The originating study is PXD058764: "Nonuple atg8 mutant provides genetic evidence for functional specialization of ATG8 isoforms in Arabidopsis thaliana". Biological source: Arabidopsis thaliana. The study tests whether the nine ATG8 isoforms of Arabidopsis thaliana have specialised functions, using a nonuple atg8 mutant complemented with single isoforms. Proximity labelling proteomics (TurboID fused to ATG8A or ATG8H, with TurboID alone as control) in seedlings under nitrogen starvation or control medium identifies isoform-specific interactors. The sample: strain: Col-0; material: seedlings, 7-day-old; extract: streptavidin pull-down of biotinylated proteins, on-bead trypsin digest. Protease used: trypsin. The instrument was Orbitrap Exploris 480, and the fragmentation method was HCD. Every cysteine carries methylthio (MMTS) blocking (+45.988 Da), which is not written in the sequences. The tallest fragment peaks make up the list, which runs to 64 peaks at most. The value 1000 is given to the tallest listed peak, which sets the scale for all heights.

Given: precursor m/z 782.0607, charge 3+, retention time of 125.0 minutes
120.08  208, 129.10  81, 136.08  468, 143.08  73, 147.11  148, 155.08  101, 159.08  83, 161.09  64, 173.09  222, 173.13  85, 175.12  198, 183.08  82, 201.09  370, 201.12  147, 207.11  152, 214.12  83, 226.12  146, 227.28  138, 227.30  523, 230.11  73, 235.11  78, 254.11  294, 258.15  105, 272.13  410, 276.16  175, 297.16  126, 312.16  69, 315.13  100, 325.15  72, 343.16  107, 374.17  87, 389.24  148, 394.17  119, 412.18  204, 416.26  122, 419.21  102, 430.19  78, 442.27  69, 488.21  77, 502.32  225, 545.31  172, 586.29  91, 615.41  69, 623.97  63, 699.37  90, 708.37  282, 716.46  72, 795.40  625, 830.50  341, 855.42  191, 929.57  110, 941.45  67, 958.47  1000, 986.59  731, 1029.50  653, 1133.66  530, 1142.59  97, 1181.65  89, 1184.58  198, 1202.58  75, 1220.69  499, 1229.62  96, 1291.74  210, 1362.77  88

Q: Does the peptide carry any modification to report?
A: Negative.

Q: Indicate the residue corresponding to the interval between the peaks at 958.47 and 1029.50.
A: The separation is 71.03, consistent with alanine (A) at residue mass 71.04.

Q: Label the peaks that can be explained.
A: 129.10: a2; 136.08: imm. Y; 175.12: y1; 416.26: y3; 430.19: int(INSD); 545.31: y4; 586.29: b6; 699.37: b7; 708.37: y5; 795.40: y6; 855.42: b9-H2O; 941.45: y7-NH3; 958.47: y7; 1029.50: y8; 1142.59: y9; 1184.58: b12-H2O; 1229.62: y10

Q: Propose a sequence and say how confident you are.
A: VGINSDLSSLESLAYSYEQLR (0.99)